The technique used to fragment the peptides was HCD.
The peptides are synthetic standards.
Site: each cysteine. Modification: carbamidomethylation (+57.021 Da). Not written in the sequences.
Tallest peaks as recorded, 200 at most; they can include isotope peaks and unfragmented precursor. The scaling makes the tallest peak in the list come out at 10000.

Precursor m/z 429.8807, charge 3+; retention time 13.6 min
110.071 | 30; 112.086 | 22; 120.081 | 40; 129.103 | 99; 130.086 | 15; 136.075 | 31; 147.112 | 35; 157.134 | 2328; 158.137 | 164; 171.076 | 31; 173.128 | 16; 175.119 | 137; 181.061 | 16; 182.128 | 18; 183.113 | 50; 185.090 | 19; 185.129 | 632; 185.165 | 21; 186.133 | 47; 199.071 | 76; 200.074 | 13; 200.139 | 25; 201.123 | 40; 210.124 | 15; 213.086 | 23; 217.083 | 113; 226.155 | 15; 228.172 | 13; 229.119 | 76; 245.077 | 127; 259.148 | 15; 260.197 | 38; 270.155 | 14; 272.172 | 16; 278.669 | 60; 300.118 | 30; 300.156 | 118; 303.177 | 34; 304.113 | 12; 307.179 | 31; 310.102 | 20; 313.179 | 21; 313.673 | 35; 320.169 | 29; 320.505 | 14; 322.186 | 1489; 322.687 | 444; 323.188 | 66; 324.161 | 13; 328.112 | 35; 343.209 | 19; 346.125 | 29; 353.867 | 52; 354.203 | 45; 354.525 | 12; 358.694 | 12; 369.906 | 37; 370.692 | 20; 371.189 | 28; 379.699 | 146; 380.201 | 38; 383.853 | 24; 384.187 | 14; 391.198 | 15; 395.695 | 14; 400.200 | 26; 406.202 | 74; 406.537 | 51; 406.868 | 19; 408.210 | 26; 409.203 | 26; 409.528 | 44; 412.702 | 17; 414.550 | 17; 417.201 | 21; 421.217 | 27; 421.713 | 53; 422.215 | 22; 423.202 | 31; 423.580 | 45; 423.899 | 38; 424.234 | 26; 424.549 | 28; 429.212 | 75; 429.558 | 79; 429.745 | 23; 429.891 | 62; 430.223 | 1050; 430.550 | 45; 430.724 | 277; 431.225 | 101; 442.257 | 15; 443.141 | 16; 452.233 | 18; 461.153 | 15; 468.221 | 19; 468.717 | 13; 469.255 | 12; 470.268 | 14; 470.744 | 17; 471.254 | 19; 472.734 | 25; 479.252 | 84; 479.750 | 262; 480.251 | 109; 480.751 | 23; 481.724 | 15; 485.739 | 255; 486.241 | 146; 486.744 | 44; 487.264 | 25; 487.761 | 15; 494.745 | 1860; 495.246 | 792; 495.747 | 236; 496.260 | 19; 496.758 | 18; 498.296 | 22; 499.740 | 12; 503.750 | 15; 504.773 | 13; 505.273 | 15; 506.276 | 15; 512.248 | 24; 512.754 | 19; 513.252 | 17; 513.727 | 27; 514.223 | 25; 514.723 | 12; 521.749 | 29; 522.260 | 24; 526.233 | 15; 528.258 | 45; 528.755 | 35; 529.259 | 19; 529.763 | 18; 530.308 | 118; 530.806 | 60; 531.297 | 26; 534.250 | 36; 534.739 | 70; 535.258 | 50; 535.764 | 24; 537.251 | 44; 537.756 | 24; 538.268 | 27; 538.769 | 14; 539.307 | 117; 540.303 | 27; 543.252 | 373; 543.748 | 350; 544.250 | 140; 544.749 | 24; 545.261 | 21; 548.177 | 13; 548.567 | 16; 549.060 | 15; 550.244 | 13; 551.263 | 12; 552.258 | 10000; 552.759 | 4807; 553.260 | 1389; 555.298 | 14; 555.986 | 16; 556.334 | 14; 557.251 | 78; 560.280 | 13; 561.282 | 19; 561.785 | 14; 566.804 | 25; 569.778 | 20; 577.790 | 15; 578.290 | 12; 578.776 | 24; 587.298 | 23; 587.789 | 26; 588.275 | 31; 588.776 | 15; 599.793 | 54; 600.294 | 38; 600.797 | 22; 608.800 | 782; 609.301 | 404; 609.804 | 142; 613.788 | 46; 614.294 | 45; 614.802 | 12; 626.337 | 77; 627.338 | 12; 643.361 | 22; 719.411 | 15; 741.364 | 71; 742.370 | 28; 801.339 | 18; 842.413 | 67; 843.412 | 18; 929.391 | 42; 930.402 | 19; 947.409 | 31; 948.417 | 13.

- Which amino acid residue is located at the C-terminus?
  R, arginine.

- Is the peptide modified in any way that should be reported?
  No modifications to list.

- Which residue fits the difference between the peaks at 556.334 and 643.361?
  The observed gap, 87.027, agrees with the residue mass of serine (S), 87.032.

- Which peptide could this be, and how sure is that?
  ALDETDSPRQR
Estimated probability: 99%

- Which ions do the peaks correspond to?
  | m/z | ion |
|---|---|
| 112.09 | imm. R-NH3 |
| 157.13 | a2 |
| 158.14 | a2 13C |
| 175.12 | y1 |
| 185.13 | b2 |
| 186.13 | b2 13C |
| 199.07 | int(TD-H2O) |
| 200.07 | int(TD-H2O) 13C |
| 201.12 | int(LD-CO) |
| 217.08 | int(TD) |
| 229.12 | int(LD) |
| 245.08 | int(DE) |
| 270.16 | y4-NH3^2+ |
| 278.67 | y4^2+ |
| 300.12 | int(DSP) |
| 300.16 | b3 |
| 303.18 | y2 |
| 304.11 | int(TDS) |
| 313.18 | y5-H2O^2+ |
| 313.67 | y5-NH3^2+ |
| 322.19 | y5^2+ |
| 322.69 | y5^2+ 13C |
| 323.19 | y5^2+ 13C2 |
| 328.11 | int(DET-H2O) |
| 346.13 | int(DET) |
| 370.69 | y6-H2O^2+ |
| 371.19 | y6-NH3^2+ |
| 379.70 | y6^2+ |
| 380.20 | y6^2+ 13C |
| 406.20 | y10^3+ |
| 406.54 | y10^3+ 13C |
| 406.87 | y10^3+ 13C2 |
| 421.22 | y7-H2O^2+ |
| 421.71 | y7-NH3^2+ |
| 422.22 | y7-NH3^2+ 13C |
| 442.26 | y3-NH3 |
| 461.15 | int(DETD) |
| 469.26 | int(SPRQ) |
| 485.74 | y8-H2O^2+ |
| 486.24 | y8-H2O^2+ 13C |
| 486.74 | y8-H2O^2+ 13C2 |
| 494.75 | y8^2+ |
| 495.25 | y8^2+ 13C |
| 495.75 | y8^2+ 13C2 |
| 539.31 | y4-NH3 |
| 543.25 | y9-H2O^2+ |
| 552.26 | y9^2+ |
| 552.76 | y9^2+ 13C |
| 553.26 | y9^2+ 13C2 |
| 556.33 | y4 |
| 599.79 | y10-H2O^2+ |
| 600.29 | y10-H2O^2+ 13C |
| 600.80 | y10-H2O^2+ 13C2 |
| 608.80 | y10^2+ |
| 609.30 | y10^2+ 13C |
| 609.80 | y10^2+ 13C2 |
| 626.34 | y5-NH3 |
| 627.34 | y5-NH3 13C |
| 643.36 | y5 |
| 741.36 | y6-NH3 |
| 742.37 | y6-NH3 13C |
| 842.41 | y7-NH3 |
| 843.41 | y7-NH3 13C |